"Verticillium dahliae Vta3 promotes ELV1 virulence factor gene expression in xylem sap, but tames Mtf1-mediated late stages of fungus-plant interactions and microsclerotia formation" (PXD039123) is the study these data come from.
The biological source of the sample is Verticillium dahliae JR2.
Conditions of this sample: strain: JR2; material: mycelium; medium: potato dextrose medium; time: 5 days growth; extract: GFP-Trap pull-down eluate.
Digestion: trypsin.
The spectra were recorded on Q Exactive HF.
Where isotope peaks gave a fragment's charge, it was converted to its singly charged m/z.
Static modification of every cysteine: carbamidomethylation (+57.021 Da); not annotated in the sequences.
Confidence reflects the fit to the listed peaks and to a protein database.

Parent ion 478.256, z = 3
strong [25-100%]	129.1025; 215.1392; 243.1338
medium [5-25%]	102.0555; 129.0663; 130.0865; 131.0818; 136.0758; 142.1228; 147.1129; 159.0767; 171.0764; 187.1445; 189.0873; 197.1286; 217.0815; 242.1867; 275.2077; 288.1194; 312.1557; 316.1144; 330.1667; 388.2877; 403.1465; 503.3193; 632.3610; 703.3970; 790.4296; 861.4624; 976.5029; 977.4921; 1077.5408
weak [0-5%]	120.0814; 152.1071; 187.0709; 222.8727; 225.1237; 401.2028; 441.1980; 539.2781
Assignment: LEITDASAEDLKK - 99%
Backbone bonds with an ion: 11 of 12; Order not fixed by the main ion series: L1-E2
Peaks accounted for: 102.0555 (E immonium) | 129.1025 (y1-H2O+) | 130.0865 (y1-NH3+) | 131.0818 (internal AS-CO) | 147.1129 (y1+) | 159.0767 (internal AS) | 187.0709 (internal DA) | 189.0873 (internal TD-CO) | 215.1392 (a2+) | 217.0815 (internal TD) | 225.1237 (b2-H2O+) | 242.1867 (internal LK) | 243.1338 (b2+) | 275.2077 (y2+) | 288.1194 (internal TDA) | 312.1557 (internal ITD-H2O) | 316.1144 (internal AED) | 330.1667 (internal ITD) | 388.2877 (y3+) | 401.2028 (internal ITDA) | 403.1465 (internal SAED) | 503.3193 (y4+) | 539.2781 (y10++) | 632.3610 (y5+) | 703.3970 (y6+) | 790.4296 (y7+) | 861.4624 (y8+) | 976.5029 (y9+) | 1077.5408 (y10+)